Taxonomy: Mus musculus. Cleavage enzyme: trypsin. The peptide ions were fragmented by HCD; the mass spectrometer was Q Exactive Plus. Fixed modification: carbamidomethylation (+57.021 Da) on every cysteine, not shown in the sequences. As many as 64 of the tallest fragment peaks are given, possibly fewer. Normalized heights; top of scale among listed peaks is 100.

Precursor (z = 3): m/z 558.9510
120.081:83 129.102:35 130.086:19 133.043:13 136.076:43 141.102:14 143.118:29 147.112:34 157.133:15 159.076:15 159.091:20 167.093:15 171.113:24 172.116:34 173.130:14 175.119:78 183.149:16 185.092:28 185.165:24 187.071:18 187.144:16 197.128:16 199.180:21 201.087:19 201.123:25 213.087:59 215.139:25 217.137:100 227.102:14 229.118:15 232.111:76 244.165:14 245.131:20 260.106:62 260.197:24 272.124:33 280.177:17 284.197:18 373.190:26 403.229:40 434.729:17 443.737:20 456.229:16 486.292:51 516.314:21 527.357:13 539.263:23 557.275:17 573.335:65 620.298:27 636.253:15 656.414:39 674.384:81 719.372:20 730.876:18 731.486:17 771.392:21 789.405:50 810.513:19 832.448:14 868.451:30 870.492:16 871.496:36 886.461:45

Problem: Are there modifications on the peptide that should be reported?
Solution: None.

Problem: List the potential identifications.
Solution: CVLTTVDPDTGIIDR, very high, 99%

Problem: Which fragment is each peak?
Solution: 674.384 (y6) | 175.119 (y1) | 232.111 (a2) | 573.335 (y5) | 260.106 (b2) | 789.405 (y7) | 886.461 (y8) | 403.229 (y3) | 868.451 (y8-H2O) | 373.190 (b3) | 771.392 (y7-H2O) | 516.314 (y4) | 443.737 (y8++) | 284.197 (internal GII) | 557.275 (b5-H2O) | 434.729 (y8-H2O++) | 456.229 (b4-H2O) | 133.043 (a1)

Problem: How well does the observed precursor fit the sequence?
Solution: theoretical_mz=558.9504; error=+1.0 ppm.

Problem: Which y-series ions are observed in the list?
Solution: y1, y3, y4, y5, y6, y7 and y8.